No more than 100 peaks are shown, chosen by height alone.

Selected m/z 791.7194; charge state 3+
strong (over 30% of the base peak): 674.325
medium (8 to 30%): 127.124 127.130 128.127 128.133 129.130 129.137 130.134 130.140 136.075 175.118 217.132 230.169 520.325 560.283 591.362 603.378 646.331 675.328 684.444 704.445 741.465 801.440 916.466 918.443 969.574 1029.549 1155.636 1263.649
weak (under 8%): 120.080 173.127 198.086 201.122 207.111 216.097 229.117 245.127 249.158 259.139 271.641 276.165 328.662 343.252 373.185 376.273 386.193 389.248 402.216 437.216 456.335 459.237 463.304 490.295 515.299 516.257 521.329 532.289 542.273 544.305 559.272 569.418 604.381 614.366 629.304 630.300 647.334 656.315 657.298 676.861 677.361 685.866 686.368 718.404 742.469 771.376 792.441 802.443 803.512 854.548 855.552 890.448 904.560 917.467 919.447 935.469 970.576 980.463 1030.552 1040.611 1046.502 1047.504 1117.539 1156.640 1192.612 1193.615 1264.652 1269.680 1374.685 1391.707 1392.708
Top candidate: [TMT6plex]-GDGTNPFQAYLDM[Oxidation]DLTLTR
Chance of being right: 99%
Mass error: -6.6 ppm
Cleavages seen: 15 of 18
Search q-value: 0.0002
Observed mass: 2372.136 Da
Labelled peaks: 175.118 = y1, 276.165 = y2, 389.248 = y3, 490.295 = y4, 603.378 = y5, 718.404 = y6, 980.463 = y8, 402.216 = b2, 459.237 = b3, 560.283 = b4, 674.325 = b5, 771.376 = b6, 918.443 = b7, 1046.502 = b8, 1117.539 = b9, 259.139 = y2-NH3, 801.440 = y7-CH4SO, 916.466 = y8-CH4SO, 1029.549 = y9-CH4SO, 1192.612 = y10-CH4SO, 1263.649 = y11-CH4SO, 1391.707 = y12-CH4SO, 542.273 = b4-H2O, 656.315 = b5-H2O, 657.298 = b5-NH3, 532.289 = a4, 646.331 = a5, 890.448 = a7, 198.086 = TN-H2O internal, 201.122 = LD-CO internal, 216.097 = TN internal, 217.132 = PF-CO internal, 229.117 = LD internal, 245.127 = PF internal, 373.185 = PFQ internal, 120.080 = immonium F, 136.075 = immonium Y, 230.169 = whole tag, 127.124 = tag reporter, 127.130 = tag reporter, 128.127 = tag reporter, 128.133 = tag reporter, 129.130 = tag reporter, 129.137 = tag reporter, 130.134 = tag reporter, 130.140 = tag reporter, 604.381 = y5 isotope, 647.334 = a5 isotope, 675.328 = b5 isotope, 802.443 = y7-CH4SO isotope, 917.467 = y8-CH4SO isotope, 919.447 = b7 isotope, 1030.552 = y9-CH4SO isotope, 1047.504 = b8 isotope, 1193.615 = y10-CH4SO isotope, 1264.652 = y11-CH4SO isotope, 1392.708 = y12-CH4SO isotope

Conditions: Proteolytic enzyme: trypsin. Fragmentation method: HCD.